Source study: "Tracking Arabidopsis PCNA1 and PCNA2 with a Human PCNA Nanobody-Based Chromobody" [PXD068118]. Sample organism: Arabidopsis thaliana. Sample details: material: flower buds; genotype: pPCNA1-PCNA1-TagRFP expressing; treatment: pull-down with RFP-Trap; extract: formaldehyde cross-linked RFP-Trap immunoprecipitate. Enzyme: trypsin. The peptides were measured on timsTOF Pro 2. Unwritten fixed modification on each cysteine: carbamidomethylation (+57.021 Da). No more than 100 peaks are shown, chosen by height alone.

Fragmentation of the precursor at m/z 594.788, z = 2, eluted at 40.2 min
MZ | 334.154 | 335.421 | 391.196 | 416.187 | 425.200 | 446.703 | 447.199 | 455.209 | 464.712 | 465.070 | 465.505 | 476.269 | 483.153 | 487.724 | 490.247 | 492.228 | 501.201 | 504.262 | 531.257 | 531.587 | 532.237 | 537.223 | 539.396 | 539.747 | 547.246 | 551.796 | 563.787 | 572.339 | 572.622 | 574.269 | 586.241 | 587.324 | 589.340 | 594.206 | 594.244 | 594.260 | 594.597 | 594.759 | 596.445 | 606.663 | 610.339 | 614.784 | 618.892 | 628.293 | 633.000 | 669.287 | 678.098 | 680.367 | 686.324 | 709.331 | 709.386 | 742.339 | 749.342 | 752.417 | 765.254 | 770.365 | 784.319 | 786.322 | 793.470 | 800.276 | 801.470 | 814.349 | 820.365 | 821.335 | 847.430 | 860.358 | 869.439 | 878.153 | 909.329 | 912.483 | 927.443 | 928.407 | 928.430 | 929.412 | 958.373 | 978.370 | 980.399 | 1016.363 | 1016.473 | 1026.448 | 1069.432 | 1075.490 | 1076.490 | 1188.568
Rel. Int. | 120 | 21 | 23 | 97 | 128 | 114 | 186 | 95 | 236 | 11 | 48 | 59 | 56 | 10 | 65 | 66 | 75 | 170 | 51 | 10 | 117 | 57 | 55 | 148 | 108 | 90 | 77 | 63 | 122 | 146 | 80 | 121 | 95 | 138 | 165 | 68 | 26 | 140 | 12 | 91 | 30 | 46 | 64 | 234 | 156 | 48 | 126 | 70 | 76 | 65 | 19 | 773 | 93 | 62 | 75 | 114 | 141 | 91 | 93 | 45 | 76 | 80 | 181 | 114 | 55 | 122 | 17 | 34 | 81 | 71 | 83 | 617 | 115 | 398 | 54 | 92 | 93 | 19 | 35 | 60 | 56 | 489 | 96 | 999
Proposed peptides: {"IFWGGPGPN[+0.9840]DK": "strong, 85%"}
Chemical formula: C56H77N13O16
Calculated monoisotopic mass: 1187.5611 Da
Intensity explained: 43%
From protein: Probable voltage-gated potassium channel subunit beta (KAB1, O23016)
Protein's organism: Arabidopsis thaliana
Order not fixed by the main ion series: P6-N9, D10-K11
Explained peaks: 334.154 y7-H2O++, 464.712 y9++, 476.269 a4+, 504.262 b4+, 628.293 y6+, 742.339 y8+, 927.443 b9+, 928.407 y9+, 929.412 y9+ M+1, 1075.490 y10+, 1076.490 y10+ M+1, 1188.568 parent+